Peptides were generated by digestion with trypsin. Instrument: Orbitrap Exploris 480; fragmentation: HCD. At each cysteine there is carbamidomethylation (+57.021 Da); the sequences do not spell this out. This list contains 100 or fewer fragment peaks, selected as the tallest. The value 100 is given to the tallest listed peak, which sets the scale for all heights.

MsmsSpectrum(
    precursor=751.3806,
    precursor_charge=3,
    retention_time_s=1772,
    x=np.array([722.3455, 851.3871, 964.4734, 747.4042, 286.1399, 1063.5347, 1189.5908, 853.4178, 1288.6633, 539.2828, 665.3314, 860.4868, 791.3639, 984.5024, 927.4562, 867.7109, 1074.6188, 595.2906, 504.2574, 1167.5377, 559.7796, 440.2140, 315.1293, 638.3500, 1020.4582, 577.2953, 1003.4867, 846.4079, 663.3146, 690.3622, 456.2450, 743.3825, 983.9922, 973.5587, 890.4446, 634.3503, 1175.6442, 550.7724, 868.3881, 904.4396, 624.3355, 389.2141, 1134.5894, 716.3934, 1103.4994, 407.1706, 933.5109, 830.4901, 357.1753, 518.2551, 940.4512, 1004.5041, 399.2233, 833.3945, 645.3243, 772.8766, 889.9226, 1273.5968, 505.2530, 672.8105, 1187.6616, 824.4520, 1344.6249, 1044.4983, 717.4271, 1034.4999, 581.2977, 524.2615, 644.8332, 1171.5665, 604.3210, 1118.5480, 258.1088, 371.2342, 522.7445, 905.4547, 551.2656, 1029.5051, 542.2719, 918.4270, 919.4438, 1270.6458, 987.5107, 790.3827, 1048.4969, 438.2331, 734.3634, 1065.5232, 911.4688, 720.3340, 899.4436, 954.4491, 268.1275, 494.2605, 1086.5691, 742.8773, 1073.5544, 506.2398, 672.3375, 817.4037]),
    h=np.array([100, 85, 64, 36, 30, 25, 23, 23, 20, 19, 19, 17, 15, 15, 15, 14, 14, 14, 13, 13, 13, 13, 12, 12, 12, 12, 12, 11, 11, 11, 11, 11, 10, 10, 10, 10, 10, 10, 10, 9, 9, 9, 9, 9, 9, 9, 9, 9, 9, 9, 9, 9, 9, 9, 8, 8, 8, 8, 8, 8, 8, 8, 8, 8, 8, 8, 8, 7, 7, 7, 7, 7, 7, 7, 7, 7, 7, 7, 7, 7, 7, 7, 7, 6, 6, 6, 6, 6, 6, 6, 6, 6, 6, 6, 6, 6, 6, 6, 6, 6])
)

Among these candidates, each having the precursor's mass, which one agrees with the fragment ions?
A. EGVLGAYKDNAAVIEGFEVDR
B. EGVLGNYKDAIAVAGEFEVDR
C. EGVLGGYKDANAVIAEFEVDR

Answer: A, EGVLGAYKDNAAVIEGFEVDR. Matched fragment ions of the b and y series: 20 for A, 10 for B and 10 for C.

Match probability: 0.99
Fragment assignments: {"268.13": "b3-18", "286.14": "b3", "389.21": "y3", "399.22": "b4", "438.23": "b5-18", "456.25": "b5", "518.26": "y4", "524.26": "b10(2+)", "550.77": "b11-18(2+)", "551.27": "b11-17(2+)", "559.78": "b11(2+)", "595.29": "b12(2+)", "644.83": "b13(2+)", "665.33": "y5", "672.34": "b7-18", "722.35": "y6", "772.88": "y14-18(2+)", "833.39": "y7-18", "851.39": "y7", "889.92": "y16-18(2+)", "890.44": "y16-17(2+)", "927.46": "y17(2+)", "964.47": "y8", "983.99": "y18(2+)", "984.50": "y18(2+) iso1", "1029.51": "b10-18", "1063.53": "y9", "1118.55": "b11", "1134.59": "y10", "1171.57": "b12-18", "1189.59": "b12", "1270.65": "b13-18", "1288.66": "b13"}